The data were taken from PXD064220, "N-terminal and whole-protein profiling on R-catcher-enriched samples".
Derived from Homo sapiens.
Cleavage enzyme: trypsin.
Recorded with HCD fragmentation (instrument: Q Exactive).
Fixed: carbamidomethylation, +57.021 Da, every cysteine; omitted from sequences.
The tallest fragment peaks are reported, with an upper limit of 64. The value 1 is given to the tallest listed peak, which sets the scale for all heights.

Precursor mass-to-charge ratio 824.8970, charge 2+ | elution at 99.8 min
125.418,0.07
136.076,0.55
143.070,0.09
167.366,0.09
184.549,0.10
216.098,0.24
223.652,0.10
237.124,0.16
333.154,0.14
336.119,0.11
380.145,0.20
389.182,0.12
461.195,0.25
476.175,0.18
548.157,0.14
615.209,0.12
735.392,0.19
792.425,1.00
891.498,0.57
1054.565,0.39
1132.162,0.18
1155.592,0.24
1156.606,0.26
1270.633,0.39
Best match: GGTYDTYVGSGW(diox)LIK (80%)
Neutral mass: 1647.779 Da
Fragment annotation:
y6 735.392
y7 792.425
y8 891.498
y9 1054.565
y10 1155.592
y11 1270.633
b3 216.098
b5-H2O 476.175
internal TYD 380.145
internal GW(diox)L 389.182
Y immonium 136.076